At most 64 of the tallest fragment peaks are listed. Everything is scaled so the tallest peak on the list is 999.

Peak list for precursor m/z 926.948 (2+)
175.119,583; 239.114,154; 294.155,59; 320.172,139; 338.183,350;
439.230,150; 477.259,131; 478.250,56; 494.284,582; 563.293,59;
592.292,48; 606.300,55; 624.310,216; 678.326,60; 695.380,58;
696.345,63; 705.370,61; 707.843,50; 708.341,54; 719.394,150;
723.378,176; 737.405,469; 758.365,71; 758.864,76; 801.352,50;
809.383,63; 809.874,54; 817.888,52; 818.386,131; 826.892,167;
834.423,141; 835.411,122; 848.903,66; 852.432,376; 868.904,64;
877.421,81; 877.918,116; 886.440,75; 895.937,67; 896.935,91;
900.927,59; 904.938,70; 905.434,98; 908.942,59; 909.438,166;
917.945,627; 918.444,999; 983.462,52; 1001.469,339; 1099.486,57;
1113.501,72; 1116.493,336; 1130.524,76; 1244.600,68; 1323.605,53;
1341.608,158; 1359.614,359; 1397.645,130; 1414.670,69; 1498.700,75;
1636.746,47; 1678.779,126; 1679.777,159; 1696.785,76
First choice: VTHTGQVYDDKDYRR
Estimated probability: 0.99
Other contenders: n/a
Mods: none; Calculated monoisotopic mass: 1851.8864 Da; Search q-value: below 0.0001; Protein: NADH dehydrogenase [ubiquinone] iron-sulfur protein 6, mitochondrial (NDUFS6, O75380); Residues the ladder does not order: G5-Q6, Y13-R14
Annotation: y1 175.119, y3 494.284, y5 737.405, y6 852.432, y8 1130.524, y11 1414.670, y11^2 707.843, y12^2 758.365, y13^2 826.892, y14^2 877.421, b3 338.183, b4 439.230, b6 624.310, b7 723.378, b8 886.440, b9 1001.469, b10 1116.493, b11 1244.600, b12 1359.614, b14 1678.779, y3-NH3 477.259, y5-H2O 719.394, y6-H2O 834.423, y6-NH3 835.411, y8-NH3 1113.501, y11-NH3 1397.645, y12-NH3 1498.700, y13-H2O^2 817.888, y13-NH3^2 818.386, y14-NH3^2 868.904, b3-H2O 320.172, b6-H2O 606.300, b7-H2O 705.370, b9-H2O 983.462, b12-H2O 1341.608, a7 695.380, parent-H2O^2 917.945, parent-NH3^2 918.444, int. TH 239.114, int. KDYR 563.293, y11^2 iso1 708.341, y12^2 iso1 758.864, y14^2 iso1 877.918, b14 iso1 1679.777

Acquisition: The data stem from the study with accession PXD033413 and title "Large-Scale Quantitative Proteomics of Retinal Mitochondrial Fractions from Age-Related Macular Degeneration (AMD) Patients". Species sampled: Homo sapiens. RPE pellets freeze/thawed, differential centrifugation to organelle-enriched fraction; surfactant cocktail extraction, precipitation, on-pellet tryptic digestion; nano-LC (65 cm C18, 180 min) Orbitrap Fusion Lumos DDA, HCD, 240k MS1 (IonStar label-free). Sample conditions: material: retinal pigment epithelium, organelle-enriched fraction; clinical group: no AMD (Minnesota Grading System stage 1). Cleavage enzyme: trypsin. Mass spectrometer used: Orbitrap Fusion Lumos.